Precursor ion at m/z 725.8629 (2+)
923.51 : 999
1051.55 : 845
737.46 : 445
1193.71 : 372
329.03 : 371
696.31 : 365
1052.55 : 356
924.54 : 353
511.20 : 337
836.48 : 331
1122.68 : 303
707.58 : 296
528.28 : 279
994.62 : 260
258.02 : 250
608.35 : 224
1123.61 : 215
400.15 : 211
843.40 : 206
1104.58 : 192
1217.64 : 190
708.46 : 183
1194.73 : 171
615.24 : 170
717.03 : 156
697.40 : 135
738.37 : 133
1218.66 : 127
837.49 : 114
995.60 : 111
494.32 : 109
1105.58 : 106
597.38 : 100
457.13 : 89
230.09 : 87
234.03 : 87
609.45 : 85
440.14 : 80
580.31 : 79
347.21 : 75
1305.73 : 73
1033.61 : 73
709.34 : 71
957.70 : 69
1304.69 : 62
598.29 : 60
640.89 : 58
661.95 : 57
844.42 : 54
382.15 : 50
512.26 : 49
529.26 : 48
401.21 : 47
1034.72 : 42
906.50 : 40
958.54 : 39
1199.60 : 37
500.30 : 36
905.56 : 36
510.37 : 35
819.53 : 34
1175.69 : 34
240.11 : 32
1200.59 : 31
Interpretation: [Carbamidomethyl]-AEAAGASVENFLSK
Confidence in the match: 50%
Competing matches: AE[Carbamidomethyl]AAGASVENFLSK (30%)
Explained peaks for the leading candidate: 234.03 -> y2, 347.21 -> y3, 494.32 -> y4, 608.35 -> y5, 737.46 -> y6, 836.48 -> y7, 923.51 -> y8, 994.62 -> y9, 1051.55 -> y10, 1122.68 -> y11, 1193.71 -> y12, 661.95 -> y13²⁺, 258.02 -> b2, 329.03 -> b3, 400.15 -> b4, 457.13 -> b5, 528.28 -> b6, 615.24 -> b7, 843.40 -> b9, 1104.58 -> b11, 1217.64 -> b12, 819.53 -> y7-NH3, 905.56 -> y8-H2O, 906.50 -> y8-NH3, 1033.61 -> y10-H2O, 1175.69 -> y12-H2O, 1305.73 -> y13-NH3, 240.11 -> b2-H2O, 382.15 -> b4-H2O, 510.37 -> b6-H2O, 696.31 -> b8-H2O, 1199.60 -> b12-H2O, 230.09 -> a2, 500.30 -> a6, 597.38 -> b7-H2O or y12²⁺, 717.03 -> precursor-H2O²⁺, 401.21 -> b4+i, 529.26 -> b6+i, 609.45 -> y5+i, 697.40 -> b8-H2O+i, 738.37 -> y6+i, 837.49 -> y7+i, 844.42 -> b9+i, 924.54 -> y8+i, 995.60 -> y9+i, 1034.72 -> y10-H2O+i, 1052.55 -> y10+i, 1105.58 -> b11+i, 1123.61 -> y11+i, 1194.73 -> y12+i, 1218.66 -> b12+i

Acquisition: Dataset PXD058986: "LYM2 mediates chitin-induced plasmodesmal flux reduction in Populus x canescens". The biological material was derived from Populus tremula x Populus alba. Conditions of this sample: strain: INRA 717-1B4; material: leaf; extract: chitin bead affinity pull-down, SDS-PAGE gel slice in-gel tryptic digest. Digestion enzyme: trypsin. Note that the instrument was LTQ Orbitrap Velos. MS2 resolution: low (0.5 m/z tolerance).